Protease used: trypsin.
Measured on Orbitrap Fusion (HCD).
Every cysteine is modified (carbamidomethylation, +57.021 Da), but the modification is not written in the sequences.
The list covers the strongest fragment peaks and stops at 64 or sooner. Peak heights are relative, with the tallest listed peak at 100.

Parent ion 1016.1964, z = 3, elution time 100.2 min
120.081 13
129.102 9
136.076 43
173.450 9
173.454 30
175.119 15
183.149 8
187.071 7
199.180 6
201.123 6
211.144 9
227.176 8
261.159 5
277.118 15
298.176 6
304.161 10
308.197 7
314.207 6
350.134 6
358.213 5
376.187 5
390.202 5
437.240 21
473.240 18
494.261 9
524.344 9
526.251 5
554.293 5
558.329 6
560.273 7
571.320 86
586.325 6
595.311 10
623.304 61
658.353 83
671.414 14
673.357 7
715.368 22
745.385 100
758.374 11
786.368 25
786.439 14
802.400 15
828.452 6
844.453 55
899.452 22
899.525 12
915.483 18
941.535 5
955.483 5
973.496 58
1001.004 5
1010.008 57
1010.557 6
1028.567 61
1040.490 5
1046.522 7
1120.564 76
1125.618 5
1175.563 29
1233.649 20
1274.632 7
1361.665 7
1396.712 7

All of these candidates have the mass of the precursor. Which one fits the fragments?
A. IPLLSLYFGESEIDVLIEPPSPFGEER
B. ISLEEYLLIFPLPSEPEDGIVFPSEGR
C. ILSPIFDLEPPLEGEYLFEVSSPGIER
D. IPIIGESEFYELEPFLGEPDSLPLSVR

The answer is C. Matching the b and y ions to the spectrum gives 4 for A, 3 for B, 19 for C and 3 for D.

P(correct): 99%
Annotated peaks:
mz,ion
175.119,y1+
304.161,y2+
571.320,y5+
658.353,y6+
745.385,y7+
844.453,y8+
973.496,y9+
1120.564,y10+
1233.649,y11+
1396.712,y12+
1010.008,y18++
227.176,b2+
314.207,b3+
524.344,b5+
671.414,b6+
786.439,b7+
899.525,b8+
1028.567,b9+
1125.618,b10+
554.293,y5-NH3+
955.483,y9-H2O+
1001.004,y18-H2O++
1010.557,b9-H2O+
199.180,a2+
183.149,internal PI-CO
187.071,internal EG
201.123,internal LS
211.144,internal PI
261.159,internal IF
277.118,internal FE
298.176,internal LSP
308.197,internal PPL
350.134,internal GEY
358.213,internal PIF
376.187,internal IFD
390.202,internal LFE
437.240,internal LEPP
473.240,internal PIFD
494.261,internal PPLEG
526.251,internal PLEGE
586.325,internal PIFDL
623.304,internal PPLEGE
715.368,internal PIFDLE
120.081,imm F
136.076,imm Y